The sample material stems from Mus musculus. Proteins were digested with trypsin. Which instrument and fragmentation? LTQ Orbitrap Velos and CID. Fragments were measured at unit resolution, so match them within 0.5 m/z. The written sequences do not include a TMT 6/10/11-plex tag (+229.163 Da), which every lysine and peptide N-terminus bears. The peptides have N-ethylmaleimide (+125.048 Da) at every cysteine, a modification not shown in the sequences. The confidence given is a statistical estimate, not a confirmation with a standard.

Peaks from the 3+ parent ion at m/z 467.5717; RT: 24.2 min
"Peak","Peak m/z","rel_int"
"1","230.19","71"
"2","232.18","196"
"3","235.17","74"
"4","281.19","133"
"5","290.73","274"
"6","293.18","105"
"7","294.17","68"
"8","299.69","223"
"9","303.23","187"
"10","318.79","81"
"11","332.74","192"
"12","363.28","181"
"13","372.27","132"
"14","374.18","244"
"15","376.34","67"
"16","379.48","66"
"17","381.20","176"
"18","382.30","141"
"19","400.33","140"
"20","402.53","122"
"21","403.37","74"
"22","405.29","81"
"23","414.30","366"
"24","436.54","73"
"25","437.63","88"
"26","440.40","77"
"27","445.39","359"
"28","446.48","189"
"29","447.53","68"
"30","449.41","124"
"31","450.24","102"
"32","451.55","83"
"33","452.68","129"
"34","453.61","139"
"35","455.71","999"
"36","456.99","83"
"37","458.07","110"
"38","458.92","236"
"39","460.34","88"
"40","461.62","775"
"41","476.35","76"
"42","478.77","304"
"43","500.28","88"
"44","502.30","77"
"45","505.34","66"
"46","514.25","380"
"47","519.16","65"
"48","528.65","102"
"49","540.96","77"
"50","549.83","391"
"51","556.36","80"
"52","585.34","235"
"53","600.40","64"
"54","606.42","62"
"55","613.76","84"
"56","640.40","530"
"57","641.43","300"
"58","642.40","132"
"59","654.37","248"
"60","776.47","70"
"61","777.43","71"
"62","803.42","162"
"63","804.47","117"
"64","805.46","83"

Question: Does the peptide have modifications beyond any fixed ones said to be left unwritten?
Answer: No, there is none to report.

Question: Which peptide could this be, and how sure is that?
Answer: LGCFDHAQR [fairly high, 85%]; or other [very low, 15%]

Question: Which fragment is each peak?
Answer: y2 at 303.23 | a2 at 372.27 | y3 at 374.18 | b2 at 400.33 | p-18^3 at 461.62 | b6-18^2 at 505.34 | b6^2 at 514.25 | b7-18^2 at 540.96 | b7^2 at 549.83 | a3 at 600.40 | b8^2 at 613.76